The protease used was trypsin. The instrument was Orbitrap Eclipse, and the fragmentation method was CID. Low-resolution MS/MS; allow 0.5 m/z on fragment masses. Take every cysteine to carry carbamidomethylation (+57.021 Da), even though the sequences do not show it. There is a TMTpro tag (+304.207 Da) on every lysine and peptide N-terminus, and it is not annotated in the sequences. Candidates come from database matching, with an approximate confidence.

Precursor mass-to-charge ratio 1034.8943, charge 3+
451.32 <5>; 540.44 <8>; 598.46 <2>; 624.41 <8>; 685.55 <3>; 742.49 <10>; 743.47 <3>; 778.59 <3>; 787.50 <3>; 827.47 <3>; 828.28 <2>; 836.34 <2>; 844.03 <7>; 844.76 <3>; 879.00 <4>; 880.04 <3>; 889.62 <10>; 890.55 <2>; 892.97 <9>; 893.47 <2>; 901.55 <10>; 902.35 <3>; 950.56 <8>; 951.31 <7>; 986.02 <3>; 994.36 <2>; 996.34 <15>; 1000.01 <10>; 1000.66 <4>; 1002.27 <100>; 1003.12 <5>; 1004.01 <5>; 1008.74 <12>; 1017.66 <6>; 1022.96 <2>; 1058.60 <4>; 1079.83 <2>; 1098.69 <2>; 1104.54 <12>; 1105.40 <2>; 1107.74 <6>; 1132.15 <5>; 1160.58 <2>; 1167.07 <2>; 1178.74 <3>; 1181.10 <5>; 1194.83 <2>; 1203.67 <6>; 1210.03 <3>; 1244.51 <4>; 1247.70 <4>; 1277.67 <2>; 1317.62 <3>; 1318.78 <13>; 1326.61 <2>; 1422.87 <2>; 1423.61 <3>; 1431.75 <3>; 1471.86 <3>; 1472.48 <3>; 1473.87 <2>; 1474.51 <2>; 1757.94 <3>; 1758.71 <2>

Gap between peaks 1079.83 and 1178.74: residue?
Observed difference: 98.91. Matching residue: valine (V). Residue mass: 99.07.

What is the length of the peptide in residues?
It has 20 residues.

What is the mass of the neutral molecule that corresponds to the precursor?
3101.661 Da; that is (m/z − 1.00728) times 3.

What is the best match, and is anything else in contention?
KLGGDVS[+79.9663]PTQIDVSQFGSFK
Confidence: 99%

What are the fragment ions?
  1002.27 precursor-H3PO4^3
  1318.78 y9
  1104.54 y7
  901.55 b12-H3PO4^2
  1000.01 b13^2
  889.62 y5 or b3-H2O
  742.49 y4
  892.97 b11^2
  624.41 b7-H3PO4^2
  540.44 b5^2
  950.56 b12^2
  844.03 b11-H3PO4^2
  1017.66 y6
  1203.67 y8
  1107.74 b15^2
  451.32 y1
  1181.10 b16^2
  1132.15 b16-H3PO4^2
  1058.60 b15-H3PO4^2
  1178.74 b6
  1757.94 y13
  1431.75 y10
  787.50 b10-H3PO4^2
  743.47 y4 13C
  685.55 y3
  827.47 b10-H2O^2
  598.46 y2
  1079.83 b5
  1105.40 y7 13C
  1277.67 b19-H3PO4^2

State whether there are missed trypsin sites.
The enzyme failed to cut after K1, giving a count of 1.